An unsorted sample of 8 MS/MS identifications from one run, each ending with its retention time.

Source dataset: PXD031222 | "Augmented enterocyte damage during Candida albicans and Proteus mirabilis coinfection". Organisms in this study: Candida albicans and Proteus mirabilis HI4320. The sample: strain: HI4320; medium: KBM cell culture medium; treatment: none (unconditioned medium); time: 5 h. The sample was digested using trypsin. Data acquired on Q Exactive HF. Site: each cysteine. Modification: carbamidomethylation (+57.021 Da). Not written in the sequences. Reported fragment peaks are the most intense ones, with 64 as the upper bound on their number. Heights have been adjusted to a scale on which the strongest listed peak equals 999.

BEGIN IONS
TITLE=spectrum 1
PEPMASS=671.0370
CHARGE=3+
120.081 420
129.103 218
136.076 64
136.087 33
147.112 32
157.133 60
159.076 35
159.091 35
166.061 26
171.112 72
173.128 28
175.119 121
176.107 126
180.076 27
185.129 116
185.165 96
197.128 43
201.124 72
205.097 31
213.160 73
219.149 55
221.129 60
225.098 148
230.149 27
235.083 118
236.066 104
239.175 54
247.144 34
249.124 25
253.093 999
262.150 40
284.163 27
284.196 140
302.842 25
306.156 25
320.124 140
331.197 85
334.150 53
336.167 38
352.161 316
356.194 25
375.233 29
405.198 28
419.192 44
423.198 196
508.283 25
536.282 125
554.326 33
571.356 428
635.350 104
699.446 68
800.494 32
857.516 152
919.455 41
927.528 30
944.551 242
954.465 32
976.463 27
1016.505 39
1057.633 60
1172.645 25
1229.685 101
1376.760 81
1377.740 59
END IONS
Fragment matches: 120.081: imm. F | 157.133: internal AL-CO | 159.076: internal GT | 171.112: internal VA | 173.128: internal IS-CO | 175.119: y1 | 185.129: internal AL | 185.165: internal LV-CO | 197.128: internal PV | 201.124: internal IS | 205.097: internal FG | 213.160: internal LV | 219.149: internal VF-CO | 225.098: a2 | 230.149: internal TK | 235.083: b2-H2O | 247.144: internal VF | 253.093: b2 | 262.150: y2 | 284.196: internal VAL | 320.124: internal FGD | 334.150: b3-H2O | 352.161: b3 | 375.233: y3 | 419.192: internal VFGD | 423.198: b4 | 508.283: a5 | 536.282: b5 | 554.326: y5-NH3 | 571.356: y5 | 635.350: b6 | 699.446: y6 | 800.494: y7 | 857.516: y8 | 927.528: y9-NH3 | 944.551: y9 | 954.465: b9 | 1057.633: y10 | 1229.685: y12 | 1376.760: y13
Top hit: DHVALVFGDISGTKPVLSR (secure)
tR = 105.1 min

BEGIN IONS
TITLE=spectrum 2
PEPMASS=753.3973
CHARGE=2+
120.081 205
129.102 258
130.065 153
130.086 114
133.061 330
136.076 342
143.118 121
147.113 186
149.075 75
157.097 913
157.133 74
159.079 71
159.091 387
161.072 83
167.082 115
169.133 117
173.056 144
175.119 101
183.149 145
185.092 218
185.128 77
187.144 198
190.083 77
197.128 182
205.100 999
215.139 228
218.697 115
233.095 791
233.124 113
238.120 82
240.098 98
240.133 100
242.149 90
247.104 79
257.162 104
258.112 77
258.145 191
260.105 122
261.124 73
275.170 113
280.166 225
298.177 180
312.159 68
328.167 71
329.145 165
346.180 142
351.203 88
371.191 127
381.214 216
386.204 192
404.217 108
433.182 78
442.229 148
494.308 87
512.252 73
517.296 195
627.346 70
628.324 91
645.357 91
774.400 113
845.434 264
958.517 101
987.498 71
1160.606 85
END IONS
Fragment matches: 129.102: y1-H2O | 130.086: y1-NH3 | 147.113: y1 | 205.100: a2 | 233.095: b2 | 257.162: y2-H2O | 258.145: y2-NH3 | 275.170: y2 | 328.167: b3-H2O | 329.145: internal AEQ | 346.180: b3 | 371.191: internal EQL | 386.204: y3-H2O | 404.217: y3 | 442.229: internal IAEQ | 517.296: y4 | 627.346: y5-H2O | 628.324: y5-NH3 | 645.357: y5 | 774.400: y6 | 845.434: y7 | 958.517: y8 | 1160.606: y10
Top hit: TMLTTIAEQLEQK (secure)
tR = 137.4 min

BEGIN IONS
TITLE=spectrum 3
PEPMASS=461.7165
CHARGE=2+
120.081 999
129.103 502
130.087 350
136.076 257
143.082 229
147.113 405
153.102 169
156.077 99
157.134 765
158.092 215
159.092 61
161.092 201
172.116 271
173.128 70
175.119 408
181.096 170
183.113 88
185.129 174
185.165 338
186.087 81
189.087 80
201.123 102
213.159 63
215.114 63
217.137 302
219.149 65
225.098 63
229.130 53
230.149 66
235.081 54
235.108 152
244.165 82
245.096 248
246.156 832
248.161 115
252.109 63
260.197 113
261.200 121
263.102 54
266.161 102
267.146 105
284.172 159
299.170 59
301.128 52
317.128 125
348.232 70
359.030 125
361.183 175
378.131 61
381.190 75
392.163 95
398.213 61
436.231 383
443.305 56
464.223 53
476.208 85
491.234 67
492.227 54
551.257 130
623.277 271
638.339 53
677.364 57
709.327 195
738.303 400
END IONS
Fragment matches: 120.081: imm. F | 157.134: a2 | 158.092: y1-NH3 | 175.119: y1 | 185.129: b2 | 229.130: y2-NH3 | 246.156: y2 | 361.183: y3 | 378.131: internal DFD | 476.208: y4 | 623.277: y5 | 738.303: y6
Top hit: ALDFDDAR (secure)
tR = 38.9 min

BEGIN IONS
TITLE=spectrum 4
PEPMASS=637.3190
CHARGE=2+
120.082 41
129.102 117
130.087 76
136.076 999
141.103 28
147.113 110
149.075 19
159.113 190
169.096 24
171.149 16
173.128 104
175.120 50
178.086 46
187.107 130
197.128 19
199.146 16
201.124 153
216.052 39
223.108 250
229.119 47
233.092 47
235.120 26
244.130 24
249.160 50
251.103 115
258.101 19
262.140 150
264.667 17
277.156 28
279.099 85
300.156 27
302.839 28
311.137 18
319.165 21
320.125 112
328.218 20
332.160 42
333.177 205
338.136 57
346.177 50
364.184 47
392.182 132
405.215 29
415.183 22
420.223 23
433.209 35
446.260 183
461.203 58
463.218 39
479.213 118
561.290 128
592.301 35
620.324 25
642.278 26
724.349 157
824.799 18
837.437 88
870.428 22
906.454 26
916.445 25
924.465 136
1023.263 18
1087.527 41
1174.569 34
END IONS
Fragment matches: 129.102: y1-H2O | 130.087: y1-NH3 | 136.076: imm. Y | 147.113: y1 | 159.113: a2 | 169.096: b2-H2O | 173.128: internal SL-CO | 187.107: b2 | 201.124: internal SL | 223.108: internal SY-CO | 229.119: internal DI | 233.092: internal SY-H2O | 244.130: y2-H2O | 249.160: internal LY-CO | 251.103: internal SY | 262.140: y2 | 277.156: internal LY | 279.099: internal YD | 300.156: internal DIA | 320.125: internal SYS-H2O | 332.160: b3-H2O | 333.177: y3 | 338.136: internal SYS | 346.177: internal YSL-H2O | 364.184: internal YSL | 392.182: internal LYD | 415.183: internal DIAD | 446.260: y4 | 463.218: internal YDIA | 479.213: internal SLYD | 561.290: y5 | 724.349: y6 | 837.437: y7 | 906.454: y8-H2O | 924.465: y8 | 1087.527: y9 | 1174.569: y10
Top hit: VSYSLYDIADK (secure)
tR = 82.0 min

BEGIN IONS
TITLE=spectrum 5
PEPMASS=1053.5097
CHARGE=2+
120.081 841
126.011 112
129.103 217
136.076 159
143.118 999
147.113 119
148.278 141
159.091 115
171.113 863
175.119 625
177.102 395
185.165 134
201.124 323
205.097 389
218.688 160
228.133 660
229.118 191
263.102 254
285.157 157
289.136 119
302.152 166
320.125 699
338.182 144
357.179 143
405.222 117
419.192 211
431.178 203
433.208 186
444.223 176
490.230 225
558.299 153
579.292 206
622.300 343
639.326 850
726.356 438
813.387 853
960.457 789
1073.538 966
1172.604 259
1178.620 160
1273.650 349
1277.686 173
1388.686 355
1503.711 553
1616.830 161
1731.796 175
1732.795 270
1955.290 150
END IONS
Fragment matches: 120.081: imm. F | 136.076: imm. Y | 143.118: a2 | 171.113: b2 | 175.119: y1 | 177.102: internal GF-CO | 201.124: internal TV | 205.097: internal GF | 228.133: b3 | 229.118: internal DI | 263.102: internal FD | 302.152: internal PGF | 320.125: internal GFD | 338.182: y2 | 419.192: internal VGFD | 431.178: internal DDTV | 433.208: internal GFDI | 490.230: b5 | 622.300: y5-NH3 | 639.326: y5 | 726.356: y6 | 813.387: y7 | 960.457: y8 | 1073.538: y9 | 1172.604: y10 | 1273.650: y11 | 1388.686: y12 | 1503.711: y13
Top hit: AVGFDIDDTVLFSSPGFYR (secure)
tR = 165.3 min

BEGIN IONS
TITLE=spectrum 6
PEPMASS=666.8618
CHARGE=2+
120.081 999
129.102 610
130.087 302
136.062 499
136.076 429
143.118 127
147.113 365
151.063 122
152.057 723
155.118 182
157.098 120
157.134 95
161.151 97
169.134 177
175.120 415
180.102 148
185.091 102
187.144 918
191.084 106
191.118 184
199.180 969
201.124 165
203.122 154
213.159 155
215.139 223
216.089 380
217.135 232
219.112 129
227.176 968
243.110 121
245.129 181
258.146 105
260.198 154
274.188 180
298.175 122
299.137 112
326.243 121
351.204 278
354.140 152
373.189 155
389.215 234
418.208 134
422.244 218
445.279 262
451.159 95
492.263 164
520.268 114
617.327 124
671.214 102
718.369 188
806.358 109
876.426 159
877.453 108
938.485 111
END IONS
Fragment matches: 129.102: y1-H2O | 130.087: y1-NH3 | 147.113: y1 | 199.180: a2 | 227.176: b2 | 258.146: y2-NH3 | 326.243: b3 | 389.215: y3 | 617.327: y5 | 718.369: y6
Top hit: LLVMSATLDNQK (secure)
tR = 67.5 min

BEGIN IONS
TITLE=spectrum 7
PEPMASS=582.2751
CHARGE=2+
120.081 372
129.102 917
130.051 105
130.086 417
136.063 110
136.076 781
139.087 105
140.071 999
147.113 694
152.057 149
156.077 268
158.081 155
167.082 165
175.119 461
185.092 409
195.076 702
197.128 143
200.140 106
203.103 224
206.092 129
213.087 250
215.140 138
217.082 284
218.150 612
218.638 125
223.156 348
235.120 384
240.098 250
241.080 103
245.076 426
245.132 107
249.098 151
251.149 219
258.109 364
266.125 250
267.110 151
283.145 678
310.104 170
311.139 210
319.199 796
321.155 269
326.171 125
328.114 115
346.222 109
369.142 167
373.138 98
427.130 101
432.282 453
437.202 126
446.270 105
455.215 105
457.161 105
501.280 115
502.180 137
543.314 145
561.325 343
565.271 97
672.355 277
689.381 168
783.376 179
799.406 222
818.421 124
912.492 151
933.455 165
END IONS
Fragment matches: 129.102: y1-H2O | 130.086: y1-NH3 | 147.113: y1 | 200.140: y2-H2O | 203.103: a2 | 213.087: b2-H2O | 218.150: y2 | 319.199: y3 | 328.114: b3-H2O | 373.138: internal DEQ | 432.282: y4 | 457.161: b4-H2O | 502.180: internal DEQE | 543.314: y5-H2O | 561.325: y5 | 672.355: y6-NH3 | 689.381: y6 | 818.421: y7 | 933.455: y8
Top hit: ETDEQELTAK (secure)
tR = 21.1 min

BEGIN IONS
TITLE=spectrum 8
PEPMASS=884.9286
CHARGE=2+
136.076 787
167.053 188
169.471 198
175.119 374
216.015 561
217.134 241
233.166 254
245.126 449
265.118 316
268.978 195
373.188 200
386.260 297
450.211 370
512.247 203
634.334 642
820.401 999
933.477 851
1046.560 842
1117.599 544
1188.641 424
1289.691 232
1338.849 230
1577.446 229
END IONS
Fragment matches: 136.076: imm. Y | 175.119: y1 | 245.126: y2-NH3 | 265.118: internal YT | 373.188: internal ALGM | 450.211: y4 | 634.334: y6 | 820.401: y8 | 933.477: y9 | 1046.560: y10 | 1117.599: y11 | 1188.641: y12 | 1289.691: y13
Top hit: GGSDYTAALIGEALGMSR (secure)
tR = 157.2 min